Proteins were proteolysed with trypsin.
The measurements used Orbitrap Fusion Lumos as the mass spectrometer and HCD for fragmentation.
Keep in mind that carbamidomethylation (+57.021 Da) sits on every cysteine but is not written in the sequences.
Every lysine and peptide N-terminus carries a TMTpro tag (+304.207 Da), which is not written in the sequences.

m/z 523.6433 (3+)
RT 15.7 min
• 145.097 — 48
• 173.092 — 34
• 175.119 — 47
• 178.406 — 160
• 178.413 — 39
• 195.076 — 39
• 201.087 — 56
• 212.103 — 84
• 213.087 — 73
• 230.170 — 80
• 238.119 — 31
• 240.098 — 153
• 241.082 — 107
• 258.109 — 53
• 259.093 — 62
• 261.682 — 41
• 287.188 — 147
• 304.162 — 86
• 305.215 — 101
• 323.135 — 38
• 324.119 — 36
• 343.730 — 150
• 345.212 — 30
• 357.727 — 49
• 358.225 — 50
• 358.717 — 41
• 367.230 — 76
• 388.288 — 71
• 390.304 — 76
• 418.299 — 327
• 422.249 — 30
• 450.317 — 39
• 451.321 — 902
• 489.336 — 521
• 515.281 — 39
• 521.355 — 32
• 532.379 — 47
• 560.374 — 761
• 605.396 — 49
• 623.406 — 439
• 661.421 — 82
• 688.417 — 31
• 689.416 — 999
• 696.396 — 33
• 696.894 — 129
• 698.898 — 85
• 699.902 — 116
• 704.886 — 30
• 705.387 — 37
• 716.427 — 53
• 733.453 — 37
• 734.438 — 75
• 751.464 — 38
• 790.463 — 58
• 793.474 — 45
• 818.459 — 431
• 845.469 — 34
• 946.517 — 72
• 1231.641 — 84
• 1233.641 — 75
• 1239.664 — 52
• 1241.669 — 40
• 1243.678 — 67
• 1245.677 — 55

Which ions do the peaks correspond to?
* 145.097 = internal TA-CO
* 173.092 = internal TA
* 201.087 = internal AE
* 240.098 = internal EQ-H2O
* 241.082 = internal EE-H2O
* 258.109 = internal EQ
* 259.093 = internal EE
* 261.682 = y2²⁺
* 305.215 = tag ion
* 367.230 = y4-H2O²⁺
* 390.304 = a1
* 418.299 = b1
* 451.321 = y1
* 489.336 = b2
* 532.379 = a3
* 560.374 = b3
* 605.396 = y3-H2O
* 623.406 = y3
* 661.421 = a4
* 689.416 = b4
* 733.453 = y4-H2O
* 734.438 = y4-NH3
* 751.464 = y4
* 790.463 = a5
* 818.459 = b5
* 946.517 = b6

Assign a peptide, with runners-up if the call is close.
IAAEEQTAK
Chance of being right: 0.99

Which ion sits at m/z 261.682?
m/z 261.682, ion y2²⁺, the last 2 residues (AK), charge 2+.

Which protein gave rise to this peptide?
PRKR-interacting protein 1 (PRKRIP1, Q9H875), residues 118 to 126.

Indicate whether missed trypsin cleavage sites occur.
No, none.